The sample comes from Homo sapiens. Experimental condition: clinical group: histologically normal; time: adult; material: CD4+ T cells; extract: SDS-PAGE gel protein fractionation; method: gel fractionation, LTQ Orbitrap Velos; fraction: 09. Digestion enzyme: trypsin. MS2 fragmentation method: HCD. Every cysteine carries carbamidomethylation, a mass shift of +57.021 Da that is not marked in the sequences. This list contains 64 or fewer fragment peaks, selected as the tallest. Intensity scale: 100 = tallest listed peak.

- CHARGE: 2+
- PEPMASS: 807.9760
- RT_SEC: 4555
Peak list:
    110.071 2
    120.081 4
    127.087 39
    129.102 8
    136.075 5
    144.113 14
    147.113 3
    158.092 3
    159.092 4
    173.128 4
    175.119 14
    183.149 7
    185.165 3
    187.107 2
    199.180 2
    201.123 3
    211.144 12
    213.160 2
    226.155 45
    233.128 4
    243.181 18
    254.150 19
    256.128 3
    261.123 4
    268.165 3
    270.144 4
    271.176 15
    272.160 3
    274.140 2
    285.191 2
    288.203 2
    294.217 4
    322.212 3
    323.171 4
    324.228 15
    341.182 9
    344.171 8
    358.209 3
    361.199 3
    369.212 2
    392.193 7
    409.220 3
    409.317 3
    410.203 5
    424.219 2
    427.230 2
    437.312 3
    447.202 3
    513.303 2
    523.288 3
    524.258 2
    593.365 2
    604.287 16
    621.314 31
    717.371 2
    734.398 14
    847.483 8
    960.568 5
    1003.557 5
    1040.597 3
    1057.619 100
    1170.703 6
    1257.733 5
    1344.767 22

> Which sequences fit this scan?
(+43.01)-KVSSLPLLLPYWR
Match probability: 99%

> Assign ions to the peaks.
y1 175.119
y2 361.199
y3 524.258
y4 621.314
y5 734.398
y6 847.483
y7 960.568
y8 1057.619
y9 1170.703
y10 1257.733
y11 1344.767
b2 271.176
b3 358.209
y1-NH3 158.092
y2-NH3 344.171
y4-NH3 604.287
y5-NH3 717.371
y8-NH3 1040.597
b2-NH3 254.150
b3-NH3 341.182
b4-H2O 427.230
a1 144.113
a2 243.181
int SL-CO 173.128
int LP-CO 183.149
int VS 187.107
int SL 201.123
int LP 211.144
int PY-CO 233.128
int VSS-H2O 256.128
int PY 261.123
int VSS 274.140
int LPL 324.228
int LPLL 437.312
int PYW 447.202
Y immonium 136.075
W immonium 159.092